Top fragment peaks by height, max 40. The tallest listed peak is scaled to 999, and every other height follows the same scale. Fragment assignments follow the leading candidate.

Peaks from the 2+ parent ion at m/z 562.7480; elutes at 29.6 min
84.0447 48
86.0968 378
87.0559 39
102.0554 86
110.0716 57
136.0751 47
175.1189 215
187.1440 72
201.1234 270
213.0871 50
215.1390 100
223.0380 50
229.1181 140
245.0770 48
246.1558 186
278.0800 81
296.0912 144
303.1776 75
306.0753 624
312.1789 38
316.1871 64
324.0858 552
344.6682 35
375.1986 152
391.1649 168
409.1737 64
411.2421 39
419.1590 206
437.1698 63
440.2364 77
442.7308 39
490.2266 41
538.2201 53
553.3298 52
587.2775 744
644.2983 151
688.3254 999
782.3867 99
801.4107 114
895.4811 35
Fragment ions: 175.12 y(1)+ +R, 246.16 y(2)+ +A, 375.20 y(3)+ +E, 490.23 y(4)+ +D, 587.28 y(5)+ +P, 688.33 y(6)+ +T, 344.67 y(6)++, 801.41 y(7)+ +I, 223.04 b(2)+ +C[Trioxidation]A, 324.09 b(3)+ +T, 437.17 b(4)+ +I, 538.22 b(5)+ +T, 442.73 y(8)-H2O++, 306.08 b(3)-H2O+, 419.16 b(4)-H2O+, 296.09 a(3)+, 409.17 a(4)+, 187.14 int TI-CO, 213.09 int PD, 215.14 int TI, 245.08 int DE, 316.19 int TIT, 84.04 Imm-E-H2O, 86.10 Imm-L/I, 102.06 Imm-E
Putative IDs:
1) C[Trioxidation]ATITPDEAR (prob. 0.85)
2) another sequence or form (prob. 0.15)
Mods: trioxidation on C1; Formula: C43H73N13O20S; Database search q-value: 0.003; Organism: Bos taurus; Measured neutral mass: 1123.481 Da

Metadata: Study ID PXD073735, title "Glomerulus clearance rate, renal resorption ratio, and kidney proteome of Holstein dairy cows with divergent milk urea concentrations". Species sampled: Bos taurus. Kidney cortex and medulla powder was lysed, separated by SDS-PAGE, and each lane cut into 10 slices for in-gel trypsin digestion. Peptides were run on EASY-nLC 1200 C18 nanoLC with a Q Exactive HF Orbitrap; slice data merged per animal. Sample conditions: strain: German Holstein; material: kidney cortex and medulla; medium: total mixed ration, 15% crude protein. For digestion, trypsin was used. Note that the instrument was Q Exactive HF.